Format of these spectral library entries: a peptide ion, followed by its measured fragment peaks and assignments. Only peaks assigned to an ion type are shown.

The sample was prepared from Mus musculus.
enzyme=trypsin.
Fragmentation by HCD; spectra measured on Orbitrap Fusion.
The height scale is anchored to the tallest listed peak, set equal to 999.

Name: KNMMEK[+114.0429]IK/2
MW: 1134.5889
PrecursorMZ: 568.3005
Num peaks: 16
129.1022 200 y1-H2O
130.0861 120 y1-NH3
147.1126 264 y1
242.1851 31 y2-H2O
260.1965 302 y2
372.1885 27 internal EK[+114.0429]
374.1845 108 b3
505.2260 120 b4
559.7933 29 precursor-NH3²⁺
631.3766 320 y4
745.3848 27 y5-NH3
762.4182 999 y5
875.4462 33 y6-H2O
876.4131 142 b6
893.4579 580 y6
989.4878 48 b7
Posterior probability: 85%
Close rivals: NKMMEK[+114.0429]IK, 10%